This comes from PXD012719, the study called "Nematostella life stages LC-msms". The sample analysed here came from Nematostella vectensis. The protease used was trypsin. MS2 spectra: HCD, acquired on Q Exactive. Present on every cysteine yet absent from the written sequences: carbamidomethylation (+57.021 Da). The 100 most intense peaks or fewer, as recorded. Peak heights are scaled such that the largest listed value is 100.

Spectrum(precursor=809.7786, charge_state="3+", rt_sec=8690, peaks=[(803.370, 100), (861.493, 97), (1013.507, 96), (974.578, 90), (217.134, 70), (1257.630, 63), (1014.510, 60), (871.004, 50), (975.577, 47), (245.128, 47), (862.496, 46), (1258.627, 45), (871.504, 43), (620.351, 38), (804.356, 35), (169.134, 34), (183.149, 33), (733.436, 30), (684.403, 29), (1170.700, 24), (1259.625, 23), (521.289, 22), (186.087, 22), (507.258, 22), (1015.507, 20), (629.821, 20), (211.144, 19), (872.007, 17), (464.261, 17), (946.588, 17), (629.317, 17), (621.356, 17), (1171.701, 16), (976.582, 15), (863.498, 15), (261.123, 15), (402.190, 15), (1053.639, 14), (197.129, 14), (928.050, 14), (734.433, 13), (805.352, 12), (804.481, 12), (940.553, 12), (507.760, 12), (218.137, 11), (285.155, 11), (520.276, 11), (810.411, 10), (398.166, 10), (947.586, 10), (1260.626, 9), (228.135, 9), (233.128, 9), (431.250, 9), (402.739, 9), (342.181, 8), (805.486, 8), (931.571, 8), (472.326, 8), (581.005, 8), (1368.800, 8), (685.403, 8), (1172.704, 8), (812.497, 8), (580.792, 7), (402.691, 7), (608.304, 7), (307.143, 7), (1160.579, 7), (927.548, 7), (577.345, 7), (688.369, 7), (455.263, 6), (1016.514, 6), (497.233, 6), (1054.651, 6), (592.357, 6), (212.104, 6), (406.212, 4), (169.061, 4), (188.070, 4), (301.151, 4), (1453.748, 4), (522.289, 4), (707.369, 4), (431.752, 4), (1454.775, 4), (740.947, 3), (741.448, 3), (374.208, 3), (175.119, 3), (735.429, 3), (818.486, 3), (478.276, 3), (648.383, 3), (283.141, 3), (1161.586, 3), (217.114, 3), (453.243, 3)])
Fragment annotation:
- 307.14: y2 +CK
- 406.21: y3 +V
- 261.12: y4^2 +D
- 803.37: y7 +PNA
- 402.19: y7^2
- 1013.51: y9 +PL
- 507.26: y9^2
- 1160.58: y10 +F
- 580.79: y10^2
- 1257.63: y11 +P
- 629.32: y11^2
- 1453.75: y13 +PV
- 228.14: b2 +(carb)-AI
- 464.26: b4 +VH
- 620.35: b6 +GV
- 733.44: b7 +I
- 402.74: b8^2 +A
- 861.49: b9 +G
- 431.25: b9^2
- 974.58: b10 +I
- 1170.70: b12 +PV
- 592.36: a6
- 946.59: a10
- 169.13: int. PV-CO
- 183.15: int. IP-CO
- 186.09: int. NA
- 197.13: int. PV
- 211.14: int. IP
- 212.10: int. PN
- 217.13: int. PF-CO
- 245.13: int. PF
- 283.14: int. PNA
- 342.18: int. PFP
- 398.17: int. PNAD
- 455.26: int. PFPL
- 497.23: int. PNADV
- 608.30: int. PLPNAD
- 218.14: int. PF-CO+i
- 402.69: y7^2+i
- 431.75: b9^2+i
- 507.76: y9^2+i
- 621.36: b6+i
- 629.82: y11^2+i
- 734.43: b7+i
- 862.50: b9+i
- 863.50: b9+2i
- 947.59: a10+i
- 975.58: b10+i
- 976.58: b10+2i
- 1014.51: y9+i
- 1015.51: y9+2i
- 1016.51: y9+3i
- 1161.59: y10+i
- 1171.70: b12+i
- 1172.70: b12+2i
- 1258.63: y11+i
- 1259.63: y11+2i
- 1260.63: y11+3i
Suggested sequence: (carb)-AIVHGVIAGIPVPFPLPNADVCK [75%]; alternatively none of these [25%]